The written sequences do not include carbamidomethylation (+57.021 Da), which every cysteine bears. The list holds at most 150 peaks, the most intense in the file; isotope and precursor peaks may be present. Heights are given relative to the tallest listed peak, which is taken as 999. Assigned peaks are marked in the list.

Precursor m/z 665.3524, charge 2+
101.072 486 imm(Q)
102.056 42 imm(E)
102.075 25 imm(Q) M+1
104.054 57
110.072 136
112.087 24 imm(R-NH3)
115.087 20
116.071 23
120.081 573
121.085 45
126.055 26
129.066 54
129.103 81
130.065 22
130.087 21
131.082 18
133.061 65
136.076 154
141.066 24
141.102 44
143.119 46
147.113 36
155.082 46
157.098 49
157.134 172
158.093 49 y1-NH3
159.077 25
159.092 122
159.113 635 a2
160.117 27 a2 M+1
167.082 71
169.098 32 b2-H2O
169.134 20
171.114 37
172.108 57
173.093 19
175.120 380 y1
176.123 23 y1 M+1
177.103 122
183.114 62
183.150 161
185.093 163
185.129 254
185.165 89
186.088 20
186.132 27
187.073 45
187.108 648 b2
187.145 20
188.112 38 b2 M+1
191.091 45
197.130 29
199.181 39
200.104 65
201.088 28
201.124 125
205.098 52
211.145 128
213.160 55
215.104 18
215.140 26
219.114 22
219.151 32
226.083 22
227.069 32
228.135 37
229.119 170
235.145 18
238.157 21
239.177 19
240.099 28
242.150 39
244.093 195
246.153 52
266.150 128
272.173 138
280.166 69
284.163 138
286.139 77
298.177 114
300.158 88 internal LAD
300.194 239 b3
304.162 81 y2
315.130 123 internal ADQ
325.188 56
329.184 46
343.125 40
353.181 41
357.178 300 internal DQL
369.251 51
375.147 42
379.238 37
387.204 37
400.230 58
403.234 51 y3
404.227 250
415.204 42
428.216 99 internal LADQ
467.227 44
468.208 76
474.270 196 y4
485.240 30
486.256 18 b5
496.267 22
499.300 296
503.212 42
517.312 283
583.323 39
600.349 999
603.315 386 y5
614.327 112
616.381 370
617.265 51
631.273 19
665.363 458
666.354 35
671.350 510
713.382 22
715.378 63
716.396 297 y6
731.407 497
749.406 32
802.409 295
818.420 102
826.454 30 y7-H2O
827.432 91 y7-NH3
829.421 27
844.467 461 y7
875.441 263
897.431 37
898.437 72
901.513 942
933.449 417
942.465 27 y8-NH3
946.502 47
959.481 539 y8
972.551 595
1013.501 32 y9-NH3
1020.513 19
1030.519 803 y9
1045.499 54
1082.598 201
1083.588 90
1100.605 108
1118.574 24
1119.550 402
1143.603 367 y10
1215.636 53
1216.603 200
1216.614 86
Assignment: SVLADQLEAVER
Confidence in the match: almost certain
Alternatives: none
Mods: none | Error: -2.5 ppm | Matched intensity: 33% | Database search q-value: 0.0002 | From protein: sulfate adenylyltransferase (cysNC, A0ABY3YWD7) | Residues: 43-54 | Taxon: Streptomyces rimosus

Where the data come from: Sample origin: Streptomyces rimosus subsp. rimosus. Glass-bead lysis in ammonium bicarbonate, trifluoroethanol, DTT/iodoacetamide, trypsin digestion, SepPak cleanup; nanoLC C18 67 min gradient on Q Exactive Plus, data-dependent top 10 HCD; MaxQuant label-free quantification. Sample conditions: material: cells. Protein cleavage by trypsin. Fragment m/z values are singly charged equivalents where a charge could be assigned, and as recorded otherwise.